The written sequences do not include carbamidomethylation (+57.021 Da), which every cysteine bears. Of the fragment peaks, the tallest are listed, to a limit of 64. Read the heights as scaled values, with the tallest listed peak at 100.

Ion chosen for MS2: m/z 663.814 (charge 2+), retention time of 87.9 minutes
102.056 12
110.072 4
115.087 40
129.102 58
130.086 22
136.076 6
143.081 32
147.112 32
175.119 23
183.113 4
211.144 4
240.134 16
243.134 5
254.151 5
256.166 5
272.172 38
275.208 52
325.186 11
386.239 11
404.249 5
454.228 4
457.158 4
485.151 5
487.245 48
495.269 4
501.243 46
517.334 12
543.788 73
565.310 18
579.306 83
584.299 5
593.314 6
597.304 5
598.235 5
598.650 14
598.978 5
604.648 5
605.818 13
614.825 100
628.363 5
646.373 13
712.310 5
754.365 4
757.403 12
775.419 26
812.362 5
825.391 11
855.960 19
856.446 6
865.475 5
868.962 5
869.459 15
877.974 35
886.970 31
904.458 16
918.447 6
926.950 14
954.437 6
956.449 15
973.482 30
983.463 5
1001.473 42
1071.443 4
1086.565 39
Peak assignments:
147.112 → y1
275.208 → y2
404.249 → y3
517.334 → y4
646.373 → y5
775.419 → y6
904.458 → y7
143.081 → b2
256.166 → b3
129.102 → y1-H2O
130.086 → y1-NH3
386.239 → y3-H2O
628.363 → y5-H2O
757.403 → y6-H2O
973.482 → y8-H3PO4
487.245 → y8-H3PO4^2
1086.565 → y9-H3PO4
543.788 → y9-H3PO4^2
579.306 → y10-H3PO4^2
325.186 → b4-H3PO4
454.228 → b5-H3PO4
712.310 → b7-H3PO4
825.391 → b8-H3PO4
954.437 → b9-H3PO4
115.087 → a2
614.825 → prec-H3PO4^2
243.134 → int EL
102.056 → imm. E
Rank 1: AALS(ph)EEELEKK
Estimated confidence: very high, 99%
Modified residues: phosphorylation on S4 | Monoisotopic mass: 1325.6116 Da | Bonds covered: 9 of 10 | Protein: Eukaryotic translation initiation factor 4 gamma 1 (EIF4G1, Q04637) | Residues: 1235-1245 | Taxon: Homo sapiens | Order not shown by the fragments: none

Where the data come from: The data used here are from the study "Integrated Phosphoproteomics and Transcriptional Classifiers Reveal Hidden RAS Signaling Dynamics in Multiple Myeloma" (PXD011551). The sample was obtained from Homo sapiens. Sample conditions: health: multiple myeloma; strain: AMO-1; extract: phosphopeptide enrichment (Fe3+-IMAC). The sample was digested using trypsin. Mass spectrometer Q Exactive Plus, fragmentation HCD.